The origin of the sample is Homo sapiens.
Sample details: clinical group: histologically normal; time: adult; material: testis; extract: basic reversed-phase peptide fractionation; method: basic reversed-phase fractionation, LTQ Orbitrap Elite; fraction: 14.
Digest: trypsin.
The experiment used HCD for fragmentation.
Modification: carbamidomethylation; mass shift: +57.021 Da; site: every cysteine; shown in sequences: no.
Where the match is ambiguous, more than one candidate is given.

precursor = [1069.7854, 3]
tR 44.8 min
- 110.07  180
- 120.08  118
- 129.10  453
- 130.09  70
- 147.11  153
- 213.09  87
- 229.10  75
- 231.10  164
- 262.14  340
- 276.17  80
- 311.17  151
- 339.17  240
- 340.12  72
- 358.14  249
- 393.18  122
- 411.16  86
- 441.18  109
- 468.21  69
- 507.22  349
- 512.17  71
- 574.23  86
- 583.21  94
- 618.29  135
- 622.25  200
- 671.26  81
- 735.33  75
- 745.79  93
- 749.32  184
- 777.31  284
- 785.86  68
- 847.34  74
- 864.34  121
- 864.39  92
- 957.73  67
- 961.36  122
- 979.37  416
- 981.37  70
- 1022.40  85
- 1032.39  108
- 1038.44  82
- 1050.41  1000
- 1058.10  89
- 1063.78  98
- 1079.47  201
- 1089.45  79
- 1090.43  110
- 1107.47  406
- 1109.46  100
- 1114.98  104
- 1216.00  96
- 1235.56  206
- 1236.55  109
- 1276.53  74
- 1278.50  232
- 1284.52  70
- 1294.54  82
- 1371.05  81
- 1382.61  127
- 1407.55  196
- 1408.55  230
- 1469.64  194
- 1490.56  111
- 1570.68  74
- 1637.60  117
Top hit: [Gln->pyro-Glu]-QNLEGDHSDAPMETETSFKNENKDNMDK
Confidence: 99%
Alternative assignments: n/a
Calculated mass: 3206.3405 Da | Explained intensity: 78% | Cleavages seen: 19 of 27 | Protein: Heat shock 70 kDa protein 4L (HSPA4L, O95757) | Protein's organism: Homo sapiens
Assigned peaks:
- 110.07  180 imm(H)
- 120.08  118 imm(F)
- 129.10  453 y1-H2O
- 130.09  70 y1-NH3
- 147.11  153 y1
- 213.09  87 internal ET-H2O
- 229.10  75 internal PM
- 231.10  164 internal ET
- 262.14  340 y2
- 276.17  80 internal FK
- 311.17  151 a3
- 339.17  240 b3
- 340.12  72 internal DHS
- 358.14  249 internal PME
- 393.18  122 y3
- 411.16  86 internal HSDA
- 441.18  109 ?
- 468.21  69 b4
- 507.22  349 y4
- 512.17  71 ?
- 574.23  86 b11^2
- 583.21  94 ?
- 618.29  135 y10^2
- 622.25  200 y5
- 671.26  81 ?
- 735.33  75 y12^2
- 745.79  93 b14-H2O^2
- 749.32  184 a7
- 777.31  284 b7
- 785.86  68 y13^2
- 847.34  74 ?
- 864.34  121 b8
- 864.39  92 y7
- 957.73  67 ?
- 961.36  122 b9-H2O
- 979.37  416 b9
- 981.37  70 ?
- 1022.40  85 ?
- 1032.39  108 b10-H2O
- 1038.44  82 ?
- 1050.41  1000 b10
- 1058.10  89 ?
- 1063.78  98 parent-H2O^3
- 1079.47  201 y18^2
- 1089.45  79 y9-H2O
- 1090.43  110 y9-NH3
- 1107.47  406 y9
- 1109.46  100 ?
- 1114.98  104 ?
- 1216.00  96 ?
- 1235.56  206 y10
- 1236.55  109 ?
- 1276.53  74 ?
- 1278.50  232 b12
- 1284.52  70 ?
- 1294.54  82 ?
- 1371.05  81 ?
- 1382.61  127 ?
- 1407.55  196 b13
- 1408.55  230 b13 iso1
- 1469.64  194 ?
- 1490.56  111 ?
- 1570.68  74 ?
- 1637.60  117 ?